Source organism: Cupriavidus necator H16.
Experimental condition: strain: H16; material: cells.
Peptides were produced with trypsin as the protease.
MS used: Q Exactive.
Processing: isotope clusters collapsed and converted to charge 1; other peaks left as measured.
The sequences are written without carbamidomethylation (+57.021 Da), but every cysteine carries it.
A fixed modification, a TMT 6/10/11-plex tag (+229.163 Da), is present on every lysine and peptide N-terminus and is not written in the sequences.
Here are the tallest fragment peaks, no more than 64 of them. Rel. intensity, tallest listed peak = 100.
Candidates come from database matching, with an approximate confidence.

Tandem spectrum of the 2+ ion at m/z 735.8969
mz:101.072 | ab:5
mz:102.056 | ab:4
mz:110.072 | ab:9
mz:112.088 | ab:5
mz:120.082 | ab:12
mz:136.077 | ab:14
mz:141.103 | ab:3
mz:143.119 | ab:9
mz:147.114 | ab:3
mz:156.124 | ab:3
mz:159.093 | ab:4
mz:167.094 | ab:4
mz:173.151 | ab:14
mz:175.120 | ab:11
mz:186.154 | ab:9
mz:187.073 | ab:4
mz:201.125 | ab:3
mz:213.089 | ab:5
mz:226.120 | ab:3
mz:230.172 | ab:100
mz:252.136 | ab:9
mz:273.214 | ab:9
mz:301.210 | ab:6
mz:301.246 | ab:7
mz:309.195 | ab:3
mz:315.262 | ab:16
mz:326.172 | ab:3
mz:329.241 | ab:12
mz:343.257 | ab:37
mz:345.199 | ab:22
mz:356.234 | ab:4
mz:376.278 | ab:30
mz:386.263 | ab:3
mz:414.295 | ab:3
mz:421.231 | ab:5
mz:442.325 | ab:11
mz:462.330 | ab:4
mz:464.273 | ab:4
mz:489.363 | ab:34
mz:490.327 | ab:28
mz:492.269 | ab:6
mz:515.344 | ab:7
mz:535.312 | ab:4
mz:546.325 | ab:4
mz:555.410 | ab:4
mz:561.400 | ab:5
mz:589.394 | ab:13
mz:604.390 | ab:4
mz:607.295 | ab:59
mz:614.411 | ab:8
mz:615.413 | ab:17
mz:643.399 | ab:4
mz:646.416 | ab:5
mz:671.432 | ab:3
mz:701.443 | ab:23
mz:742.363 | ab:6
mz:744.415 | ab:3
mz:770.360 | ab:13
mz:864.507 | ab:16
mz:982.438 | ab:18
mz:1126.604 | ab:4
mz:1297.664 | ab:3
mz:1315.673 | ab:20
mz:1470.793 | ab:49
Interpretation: DFDYPDLK [almost certain, 99%]
Modified residues: only the fixed ones
Monoisotopic mass: 1469.7808 Da
Mass error: -1.0 ppm
Bond coverage: 7 of 7
Observed mass: 1469.779 Da
Peptide ends: one end was not made by the enzyme
Residues the ladder does not order: none
Fragment ions:
120.082: immonium F
136.077: immonium Y
230.172: tag ion
326.172: internal PDL
345.199: b1
376.278: y1
464.273: a2
489.363: y2
492.269: b2
604.390: y3
607.295: b3
701.443: y4
742.363: a4
770.360: b4
864.507: y5
982.438: b6
1126.604: y7
1470.793: precursor